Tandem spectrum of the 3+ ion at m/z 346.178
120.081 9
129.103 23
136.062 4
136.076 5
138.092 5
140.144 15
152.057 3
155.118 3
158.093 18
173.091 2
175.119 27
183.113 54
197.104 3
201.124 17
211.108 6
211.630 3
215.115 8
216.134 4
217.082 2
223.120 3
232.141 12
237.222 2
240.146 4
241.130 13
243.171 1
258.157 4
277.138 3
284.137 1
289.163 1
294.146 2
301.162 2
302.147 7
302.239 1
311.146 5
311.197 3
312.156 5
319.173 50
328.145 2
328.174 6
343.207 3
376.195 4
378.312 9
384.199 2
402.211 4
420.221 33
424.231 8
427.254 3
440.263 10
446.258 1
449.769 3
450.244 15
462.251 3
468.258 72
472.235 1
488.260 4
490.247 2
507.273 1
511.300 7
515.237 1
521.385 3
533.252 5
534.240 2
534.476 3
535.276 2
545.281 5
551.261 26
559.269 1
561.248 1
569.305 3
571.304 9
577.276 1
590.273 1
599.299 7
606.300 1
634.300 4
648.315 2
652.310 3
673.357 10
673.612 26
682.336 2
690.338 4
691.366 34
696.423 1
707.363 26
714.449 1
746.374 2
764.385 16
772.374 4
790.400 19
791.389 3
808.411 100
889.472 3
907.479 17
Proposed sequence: EVTRMTSGR
Probability correct: 99%
Close rivals: none
PTMs: none; Formula: C40H73N15O15S; Calculated mass: 1035.5131 Da; Explained intensity: 55%; Bond coverage: 8 of 8; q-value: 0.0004; Protein's organism: Homo sapiens; Residues whose order the peaks leave open: none
What each peak is:
* 175.119 = y1
* 232.141 = y2
* 319.173 = y3
* 420.221 = y4
* 551.261 = y5
* 707.363 = y6
* 808.411 = y7
* 907.479 = y8
* 158.093 = y1-NH3
* 215.115 = y2-NH3
* 301.162 = y3-H2O
* 302.147 = y3-NH3
* 402.211 = y4-H2O
* 533.252 = y5-H2O
* 534.240 = y5-NH3
* 690.338 = y6-NH3
* 790.400 = y7-H2O
* 791.389 = y7-NH3
* 889.472 = y8-H2O
* 211.108 = b2-H2O
* 312.156 = b3-H2O
* 468.258 = b4-H2O
* 599.299 = b5-H2O
* 201.124 = a2
* 240.146 = int(TR-H2O)
* 258.157 = int(TR)
* 490.247 = int(TRMT)

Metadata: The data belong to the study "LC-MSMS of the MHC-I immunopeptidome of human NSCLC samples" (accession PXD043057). Sampled organism(s): Homo sapiens. Recorded for this sample: material: lung tumor tissue; clinical group: non-small cell lung carcinoma; extract: MHC class I immunoprecipitation (W6/32), eluted peptides. The analysis was done without digesting the sample with a protease. The measurements were made on orbitrap.